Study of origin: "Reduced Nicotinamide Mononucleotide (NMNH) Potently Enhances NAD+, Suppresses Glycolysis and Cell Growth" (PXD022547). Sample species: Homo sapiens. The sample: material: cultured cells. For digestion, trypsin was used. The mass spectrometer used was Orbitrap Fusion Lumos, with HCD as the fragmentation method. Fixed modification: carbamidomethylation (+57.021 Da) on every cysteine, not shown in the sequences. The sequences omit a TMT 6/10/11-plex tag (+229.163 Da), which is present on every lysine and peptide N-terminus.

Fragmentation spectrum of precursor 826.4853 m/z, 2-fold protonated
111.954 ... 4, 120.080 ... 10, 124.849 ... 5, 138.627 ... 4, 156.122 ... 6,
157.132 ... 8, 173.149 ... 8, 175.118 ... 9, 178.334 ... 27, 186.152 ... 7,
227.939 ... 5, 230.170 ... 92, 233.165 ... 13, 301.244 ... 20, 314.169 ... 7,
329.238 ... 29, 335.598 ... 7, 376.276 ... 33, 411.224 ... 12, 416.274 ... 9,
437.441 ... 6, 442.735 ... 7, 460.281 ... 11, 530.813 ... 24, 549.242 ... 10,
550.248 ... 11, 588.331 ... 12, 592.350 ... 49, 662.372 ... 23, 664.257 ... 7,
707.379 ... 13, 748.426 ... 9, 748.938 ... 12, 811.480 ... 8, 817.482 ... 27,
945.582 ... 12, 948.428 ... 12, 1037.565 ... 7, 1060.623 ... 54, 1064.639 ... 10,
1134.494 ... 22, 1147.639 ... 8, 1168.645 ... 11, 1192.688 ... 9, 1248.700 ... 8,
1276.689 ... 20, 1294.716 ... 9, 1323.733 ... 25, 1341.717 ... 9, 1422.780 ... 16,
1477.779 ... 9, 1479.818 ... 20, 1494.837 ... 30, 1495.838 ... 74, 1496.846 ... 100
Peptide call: VMQKDSEK
Chance of being right: 99%
Chemical formula: C63[13C]12H129N14[15N]3O21S | Calculated mass: 1650.9583 Da | Precursor error: -1.4 ppm | Explained intensity: 48% | Bonds covered: 7 of 7 | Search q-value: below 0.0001 | Source protein: 26S proteasome regulatory subunit 8 (PSMC5, P62195) | Organism: Homo sapiens
Identified fragments: 230.170 -> tag ion; 301.244 -> a_1; 329.238 -> b_1; 376.276 -> y_1; 460.281 -> b_2; 530.813 -> b_5^2; 588.331 -> b_3; 592.350 -> y_3; 662.372 -> y_7^2; 707.379 -> y_4; 817.482 -> p-18^2; 945.582 -> b_4; 1060.623 -> b_5; 1064.639 -> y_5; 1147.639 -> b_6; 1192.688 -> y_6; 1248.700 -> a_7; 1276.689 -> b_7; 1323.733 -> y_7